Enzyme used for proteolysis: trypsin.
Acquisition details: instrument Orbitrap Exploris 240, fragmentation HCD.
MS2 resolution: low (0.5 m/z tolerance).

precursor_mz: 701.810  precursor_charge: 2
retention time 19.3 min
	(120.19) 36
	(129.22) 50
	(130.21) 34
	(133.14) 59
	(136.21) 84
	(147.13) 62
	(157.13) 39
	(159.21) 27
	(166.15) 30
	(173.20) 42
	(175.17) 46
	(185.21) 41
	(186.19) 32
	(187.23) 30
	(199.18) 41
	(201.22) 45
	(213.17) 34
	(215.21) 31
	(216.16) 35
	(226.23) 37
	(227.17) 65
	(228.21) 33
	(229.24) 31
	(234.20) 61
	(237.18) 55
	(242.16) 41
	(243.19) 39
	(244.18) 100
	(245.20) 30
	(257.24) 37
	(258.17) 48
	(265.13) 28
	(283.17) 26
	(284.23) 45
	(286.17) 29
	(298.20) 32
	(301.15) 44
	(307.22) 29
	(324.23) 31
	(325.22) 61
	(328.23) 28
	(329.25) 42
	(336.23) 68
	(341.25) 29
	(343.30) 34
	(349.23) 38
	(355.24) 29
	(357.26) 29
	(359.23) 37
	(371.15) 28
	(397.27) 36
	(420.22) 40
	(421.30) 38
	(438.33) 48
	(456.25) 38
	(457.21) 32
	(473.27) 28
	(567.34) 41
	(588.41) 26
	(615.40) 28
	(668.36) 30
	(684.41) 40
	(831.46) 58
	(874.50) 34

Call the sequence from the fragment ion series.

The precursor appears at m/z 701.810 with charge 2+; its neutral mass is 1401.605 Da.

Beginning at water plus a proton (19.018), read the y ions from the C-terminus:
y1 147.13: +128.11 = K/Q
y2 234.20: +87.07 = S
y3 349.23: +115.03 = D
y4 420.22: +70.99 = A
y5 567.34: +147.12 = F
y6 668.36: +101.02 = T
y7 831.46: +163.10 = Y
MH+ minus the last y ion: 571.15 = an open gap

The b series goes from the N-terminus, and its starting value is a proton (1.007):
b2 244.18: +243.17 = a gap that fits D + K/Q, or E + N, or G + W, or R + S (order open)
b3 359.23: +115.05 = D
b4 473.27: +114.04 = N

The complement of y 831.46 lies 98.89 from b 473.27: V

What the steps support is {243.17}DNVYTFADS(K/Q); they leave the rest open.

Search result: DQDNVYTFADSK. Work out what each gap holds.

243.17 Da is DQ, whose residues add up to 243.086.
Whole peptide: calculated 1401.605 Da, measured 1401.605.

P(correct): 0.99
What each peak is: y1 147.13; y2 234.20; y3 349.23; y4 420.22; y5 567.34; y6 668.36; y7 831.46; b2 244.18; b3 359.23; b4 473.27; b3-H2O 341.25; a2 216.16; imm. F 120.19; imm. Y 136.21